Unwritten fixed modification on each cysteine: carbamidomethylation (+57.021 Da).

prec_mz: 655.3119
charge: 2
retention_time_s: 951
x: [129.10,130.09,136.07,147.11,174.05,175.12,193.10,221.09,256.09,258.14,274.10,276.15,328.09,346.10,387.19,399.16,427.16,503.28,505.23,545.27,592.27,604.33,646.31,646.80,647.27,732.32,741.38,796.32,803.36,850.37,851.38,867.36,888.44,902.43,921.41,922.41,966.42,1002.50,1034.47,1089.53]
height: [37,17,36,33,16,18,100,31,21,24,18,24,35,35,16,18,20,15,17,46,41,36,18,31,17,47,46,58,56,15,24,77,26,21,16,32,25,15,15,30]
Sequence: GYSNFHTVQEK
Reliability: very strong, 99%
Chemical formula: C58H84N16O19; Calculated monoisotopic mass: 1308.6099 Da; Precursor error: -0.5 ppm; Explained intensity: 47%; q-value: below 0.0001; Precursor neutral mass: 1308.609 Da
Identified fragments: y(1)-H2O at 129.10, y(1)-NH3 at 130.09, imm Y at 136.07, y(1) at 147.11, a(2) at 193.10, b(2) at 221.09, y(2)-H2O at 258.14, y(2) at 276.15, y(3)-NH3 at 387.19, y(4) at 503.28, y(9)(2+) at 545.27, y(5) at 604.33, parent-H2O(2+) at 646.31, parent-NH3(2+) at 646.80, y(6) at 741.38, y(8) at 1002.50, b(9) at 1034.47, y(9) at 1089.53

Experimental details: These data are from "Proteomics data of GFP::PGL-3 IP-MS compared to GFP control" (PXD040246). The biological material was derived from Caenorhabditis elegans. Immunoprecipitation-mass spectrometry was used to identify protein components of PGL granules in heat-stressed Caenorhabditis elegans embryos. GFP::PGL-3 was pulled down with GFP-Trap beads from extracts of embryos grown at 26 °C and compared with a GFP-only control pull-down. Sample details: material: embryos; treatment: heat stress (26 °C); extract: GFP-Trap immunoprecipitation. The protein sample was treated with trypsin for digestion. The instrument was Orbitrap Exploris 480, and the fragmentation method was HCD.